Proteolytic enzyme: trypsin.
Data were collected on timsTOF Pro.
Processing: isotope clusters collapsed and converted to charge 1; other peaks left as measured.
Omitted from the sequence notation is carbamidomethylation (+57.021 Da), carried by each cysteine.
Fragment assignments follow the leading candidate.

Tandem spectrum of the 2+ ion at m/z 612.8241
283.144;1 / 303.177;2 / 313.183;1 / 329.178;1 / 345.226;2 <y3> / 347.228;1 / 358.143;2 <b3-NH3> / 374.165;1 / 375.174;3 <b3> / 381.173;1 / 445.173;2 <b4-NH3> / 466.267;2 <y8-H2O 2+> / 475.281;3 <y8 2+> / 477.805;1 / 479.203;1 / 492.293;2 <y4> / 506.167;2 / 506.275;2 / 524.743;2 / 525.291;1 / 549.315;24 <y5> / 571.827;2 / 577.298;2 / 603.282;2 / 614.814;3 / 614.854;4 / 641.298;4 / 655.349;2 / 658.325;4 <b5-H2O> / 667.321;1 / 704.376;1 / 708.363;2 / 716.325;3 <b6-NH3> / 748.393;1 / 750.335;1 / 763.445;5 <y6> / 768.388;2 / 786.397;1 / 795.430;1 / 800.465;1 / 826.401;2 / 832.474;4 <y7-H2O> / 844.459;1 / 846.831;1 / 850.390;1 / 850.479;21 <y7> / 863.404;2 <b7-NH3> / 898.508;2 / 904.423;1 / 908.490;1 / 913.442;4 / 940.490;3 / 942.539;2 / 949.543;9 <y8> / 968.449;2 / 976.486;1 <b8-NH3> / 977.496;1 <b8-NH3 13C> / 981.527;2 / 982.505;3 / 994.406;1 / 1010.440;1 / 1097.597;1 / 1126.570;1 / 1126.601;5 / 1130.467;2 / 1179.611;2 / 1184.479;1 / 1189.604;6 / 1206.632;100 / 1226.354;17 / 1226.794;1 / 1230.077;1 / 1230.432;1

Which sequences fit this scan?
QM[+15.9949]VSK[+86.0368]GFLGR
Confidence: 90%

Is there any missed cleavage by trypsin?
Missed sites: 0.